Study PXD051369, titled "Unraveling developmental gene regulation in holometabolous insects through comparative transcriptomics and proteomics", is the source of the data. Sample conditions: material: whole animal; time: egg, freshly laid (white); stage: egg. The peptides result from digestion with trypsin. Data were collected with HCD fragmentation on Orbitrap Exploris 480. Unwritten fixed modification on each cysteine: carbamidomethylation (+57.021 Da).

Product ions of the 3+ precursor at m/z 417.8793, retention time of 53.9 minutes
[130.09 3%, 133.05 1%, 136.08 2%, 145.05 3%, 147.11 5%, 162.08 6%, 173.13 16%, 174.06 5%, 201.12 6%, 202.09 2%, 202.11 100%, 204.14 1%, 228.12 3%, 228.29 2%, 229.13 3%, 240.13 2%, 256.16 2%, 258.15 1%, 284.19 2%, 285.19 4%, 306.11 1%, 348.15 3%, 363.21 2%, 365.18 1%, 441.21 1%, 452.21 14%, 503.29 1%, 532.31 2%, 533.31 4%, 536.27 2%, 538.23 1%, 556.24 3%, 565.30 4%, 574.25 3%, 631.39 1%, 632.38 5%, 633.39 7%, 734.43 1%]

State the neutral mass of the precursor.
A neutral mass of 1250.616 Da follows from (m/z − 1.00728) × 3.

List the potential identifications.
EKNSDLISW(diox)K (very likely, 90%)

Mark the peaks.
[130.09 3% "y1-NH3", 133.05 1% "none", 136.08 2% "none", 145.05 3% "none", 147.11 5% "y1", 162.08 6% "none", 173.13 16% "none", 174.06 5% "none", 201.12 6% "none", 202.09 2% "none", 202.11 100% "none", 204.14 1% "none", 228.12 3% "none", 228.29 2% "none", 229.13 3% "none", 240.13 2% "b2-H2O", 256.16 2% "none", 258.15 1% "b2", 284.19 2% "none", 285.19 4% "none", 306.11 1% "none", 348.15 3% "y2-NH3", 363.21 2% "none", 365.18 1% "y2", 441.21 1% "b4-H2O", 452.21 14% "y3", 503.29 1% "none", 532.31 2% "none", 533.31 4% "none", 536.27 2% "none", 538.23 1% "none", 556.24 3% "b5-H2O", 565.30 4% "y4", 574.25 3% "b5", 631.39 1% "none", 632.38 5% "none", 633.39 7% "none", 734.43 1% "none"]

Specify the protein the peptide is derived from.
Low molecular mass lipoprotein PBMHPC-21 (P09337), residues 144 to 153 (shared; other genes: 1).

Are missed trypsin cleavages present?
1 missed: after K2.